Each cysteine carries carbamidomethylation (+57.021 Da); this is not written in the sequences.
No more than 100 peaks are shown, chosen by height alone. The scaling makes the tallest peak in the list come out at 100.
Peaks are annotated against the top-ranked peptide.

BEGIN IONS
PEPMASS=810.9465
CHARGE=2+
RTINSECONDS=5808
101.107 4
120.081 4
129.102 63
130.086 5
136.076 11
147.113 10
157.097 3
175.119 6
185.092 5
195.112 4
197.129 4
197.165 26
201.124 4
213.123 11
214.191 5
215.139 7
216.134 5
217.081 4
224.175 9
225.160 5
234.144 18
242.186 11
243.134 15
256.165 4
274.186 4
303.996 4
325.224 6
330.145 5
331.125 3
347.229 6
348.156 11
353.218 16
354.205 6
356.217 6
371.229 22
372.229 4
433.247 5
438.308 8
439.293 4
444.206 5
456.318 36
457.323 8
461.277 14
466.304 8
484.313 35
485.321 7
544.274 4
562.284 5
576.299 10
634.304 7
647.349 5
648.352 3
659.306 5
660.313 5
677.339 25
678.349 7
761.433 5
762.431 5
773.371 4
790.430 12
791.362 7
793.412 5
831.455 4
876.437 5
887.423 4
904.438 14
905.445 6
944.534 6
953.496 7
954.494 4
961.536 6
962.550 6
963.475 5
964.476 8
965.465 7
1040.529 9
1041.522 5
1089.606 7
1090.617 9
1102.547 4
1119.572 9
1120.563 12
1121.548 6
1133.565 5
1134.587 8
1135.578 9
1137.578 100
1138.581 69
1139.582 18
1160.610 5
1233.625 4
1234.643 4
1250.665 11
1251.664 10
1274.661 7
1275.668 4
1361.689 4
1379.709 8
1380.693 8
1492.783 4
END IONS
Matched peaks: 101.11 -> a1 | 129.10 -> y1-18 | 130.09 -> y1-17 | 136.08 -> Imm-Y | 147.11 -> y1 | 157.10 -> internal PS-28 | 185.09 -> internal PS | 197.13 -> internal IT-18 | 201.12 -> internal LS | 214.19 -> a2 | 215.14 -> internal IT | 216.13 -> y2-18 | 217.08 -> internal TD | 224.18 -> b2-18 | 225.16 -> b2-17 | 234.14 -> y2 | 242.19 -> b2 | 243.13 -> internal LE | 330.15 -> internal PSY-18 | 331.13 -> internal TDN | 347.23 -> y3 | 348.16 -> internal PSY | 353.22 -> b3-18 | 354.21 -> b3-17 | 356.22 -> internal LEI | 371.23 -> b3 | 372.23 -> b3 13C | 444.21 -> internal ITDN | 456.32 -> a4 | 457.32 -> a4 13C | 461.28 -> y4 | 466.30 -> b4-18 | 484.31 -> b4 | 485.32 -> b4 13C | 562.28 -> internal PSYIT | 576.30 -> y5 | 677.34 -> y6 | 790.43 -> y7 | 831.46 -> b7 | 944.53 -> b8 | 953.50 -> y8 | 954.49 -> y8 13C | 1040.53 -> y9 | 1119.57 -> y10-18 | 1120.56 -> y10-17 | 1137.58 -> y10 | 1138.58 -> y10 13C | 1139.58 -> y10 13C2 | 1160.61 -> b10 | 1233.63 -> y11-17 | 1250.67 -> y11 | 1251.66 -> y11 13C | 1274.66 -> b11 | 1275.67 -> b11 13C | 1361.69 -> y12-18 | 1379.71 -> y12 | 1492.78 -> y13
Plausible peptides:
- KLEIPSYITDNLSK, 0.99
Protein match: Type III restriction enzyme, res subunit (HCBAA847_2192, A0AAI8MKW2)
Location: 23-36
Protein's organism: Helicobacter cinaedi
Observed mass: 1619.878 Da

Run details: Taxon: Helicobacter cinaedi CCUG 18818 = ATCC BAA-847. Proteolysis: trypsin. Instrument for these spectra: Q Exactive HF.